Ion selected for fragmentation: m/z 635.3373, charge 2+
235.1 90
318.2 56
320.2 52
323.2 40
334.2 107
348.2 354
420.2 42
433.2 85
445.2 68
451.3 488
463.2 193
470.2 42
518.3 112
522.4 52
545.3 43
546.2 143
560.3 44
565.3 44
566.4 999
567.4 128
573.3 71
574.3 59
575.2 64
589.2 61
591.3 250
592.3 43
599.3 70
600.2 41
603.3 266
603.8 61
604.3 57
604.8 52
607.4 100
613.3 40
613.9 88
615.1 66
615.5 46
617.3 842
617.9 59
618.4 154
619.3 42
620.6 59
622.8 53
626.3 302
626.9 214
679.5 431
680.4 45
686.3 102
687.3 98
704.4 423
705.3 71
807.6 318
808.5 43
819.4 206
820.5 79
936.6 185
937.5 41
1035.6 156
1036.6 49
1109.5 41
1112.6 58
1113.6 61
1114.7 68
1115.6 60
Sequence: SM[+15.9949]VEQLDK[+304.2071] (0.99)
Calculated mass: 1268.6607 Da; Precursor mass error: -0.5 ppm; Bonds covered: 6 of 7; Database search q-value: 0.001; Protein match: BRCA2 and CDKN1A-interacting protein (BCCIP, Q9P287); Species: Homo sapiens; Residues whose order the peaks leave open: S1-M2
Fragment ions:
* 451.3 = y1
* 566.4 = y2
* 679.5 = y3
* 807.6 = y4
* 936.6 = y5
* 1035.6 = y6
* 518.3 = y6++
* 235.1 = b2
* 334.2 = b3
* 463.2 = b4
* 591.3 = b5
* 704.4 = b6
* 819.4 = b7
* 445.2 = b4-H2O
* 573.3 = b5-H2O
* 686.3 = b6-H2O
* 626.3 = p-H2O++
* 567.4 = y2 13C
* 592.3 = b5 13C
* 680.4 = y3 13C
* 705.3 = b6 13C
* 808.5 = y4 13C
* 820.5 = b7 13C
* 937.5 = y5 13C
* 1036.6 = y6 13C

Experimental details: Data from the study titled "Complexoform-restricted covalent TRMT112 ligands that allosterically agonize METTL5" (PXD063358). The sample was prepared from Homo sapiens. Sample details: strain: Ramos; material: cells; extract: streptavidin enrichment of probe-labelled proteins (protein-directed ABPP); method: TMT multiplex, MS3, Orbitrap; multiplexed conditions: DMSO or competitors FWG-1A, FWG-1B, FWG-2A, FWG-2B (50 µM, 3 h) followed by alkyne probes FWG-3A, FWG-3B, FWG-4A, FWG-4B (10 µM, 1 h); fraction: 02. The protease used was trypsin. The data were collected using CID fragmentation. Fragment m/z values are accurate only to about 0.5.